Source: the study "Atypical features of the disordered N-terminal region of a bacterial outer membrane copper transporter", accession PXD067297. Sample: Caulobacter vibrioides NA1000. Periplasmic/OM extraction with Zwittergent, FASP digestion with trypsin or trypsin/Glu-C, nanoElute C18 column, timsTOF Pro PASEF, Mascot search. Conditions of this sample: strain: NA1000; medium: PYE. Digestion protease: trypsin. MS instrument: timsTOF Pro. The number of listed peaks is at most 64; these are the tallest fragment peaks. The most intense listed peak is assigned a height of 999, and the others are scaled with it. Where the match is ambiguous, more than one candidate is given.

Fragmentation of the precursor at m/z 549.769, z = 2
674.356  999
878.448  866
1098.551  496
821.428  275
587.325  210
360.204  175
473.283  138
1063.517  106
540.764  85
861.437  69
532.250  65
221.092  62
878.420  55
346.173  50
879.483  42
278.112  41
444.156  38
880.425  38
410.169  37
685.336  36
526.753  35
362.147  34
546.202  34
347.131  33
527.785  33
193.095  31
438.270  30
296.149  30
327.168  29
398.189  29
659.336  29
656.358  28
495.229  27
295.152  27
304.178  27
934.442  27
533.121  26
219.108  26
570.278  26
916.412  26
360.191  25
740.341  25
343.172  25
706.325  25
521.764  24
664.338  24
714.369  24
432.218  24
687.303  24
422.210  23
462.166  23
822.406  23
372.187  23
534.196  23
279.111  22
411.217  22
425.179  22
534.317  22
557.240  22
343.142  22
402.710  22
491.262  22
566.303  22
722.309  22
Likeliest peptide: GYGFSNLGQR (0.99)
Elemental formula: C48H71N15O15 | Calculated mass: 1097.5254 Da | Matched intensity: 60% | Backbone bonds with an ion: 6 of 9 | Protein match: Penicillin-binding protein (CCNA_02190, A0A0H3CA22) | Residues: 134-143 | Observed mass: 1097.523 Da | Residues the ladder does not order: G1-Y2, G8-R10
Fragment assignments:
  193.10 a2
  221.09 b2
  278.11 b3
  343.17 y3-NH3
  360.20 y3
  372.19 internal SNLG
  411.22 y7^2+
  425.18 b4
  473.28 y4
  540.76 prec-H2O^2+
  587.33 y5
  674.36 y6
  722.31 b7-NH3
  821.43 y7
  878.45 y8